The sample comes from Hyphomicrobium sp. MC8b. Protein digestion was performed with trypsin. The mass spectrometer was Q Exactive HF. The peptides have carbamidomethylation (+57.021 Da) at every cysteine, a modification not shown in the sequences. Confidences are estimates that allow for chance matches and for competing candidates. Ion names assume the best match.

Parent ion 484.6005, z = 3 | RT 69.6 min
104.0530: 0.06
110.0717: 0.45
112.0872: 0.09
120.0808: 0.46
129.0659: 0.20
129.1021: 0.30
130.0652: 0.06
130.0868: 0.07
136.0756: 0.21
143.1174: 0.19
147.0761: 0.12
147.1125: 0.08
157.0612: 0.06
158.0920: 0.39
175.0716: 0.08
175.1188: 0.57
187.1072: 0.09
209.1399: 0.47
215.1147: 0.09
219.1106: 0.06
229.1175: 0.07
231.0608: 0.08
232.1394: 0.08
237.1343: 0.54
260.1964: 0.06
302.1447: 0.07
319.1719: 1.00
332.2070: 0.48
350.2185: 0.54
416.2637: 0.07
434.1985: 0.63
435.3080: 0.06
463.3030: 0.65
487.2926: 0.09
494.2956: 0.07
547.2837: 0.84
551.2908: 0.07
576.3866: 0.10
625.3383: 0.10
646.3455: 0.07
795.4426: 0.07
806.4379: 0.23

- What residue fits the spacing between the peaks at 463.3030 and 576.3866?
  A difference of 113.0836 is observed; it matches leucine or isoleucine (L/I), residue mass 113.0841.

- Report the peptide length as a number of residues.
  Residues: 13.

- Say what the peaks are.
  110.0717 is immonium H; 112.0872 is immonium R-NH3; 158.0920 is y1-NH3; 175.1188 is y1; 209.1399 is a2; 215.1147 is y2-NH3; 229.1175 is int ID; 231.0608 is int DD; 232.1394 is y2; 237.1343 is b2; 302.1447 is y3-NH3; 319.1719 is y3; 332.2070 is b3-H2O; 350.2185 is b3; 434.1985 is y4; 435.3080 is a4; 463.3030 is b4; 547.2837 is y5; 576.3866 is b5; 646.3455 is y6; 806.4379 is b7

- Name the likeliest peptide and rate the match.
  HVILIDDVLDSGR
Posterior probability: 99%
Also possible: nothing close

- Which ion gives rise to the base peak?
  m/z 319.1719: y3, the last 3 residues (SGR), charge 1+.

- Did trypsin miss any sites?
  No missed sites.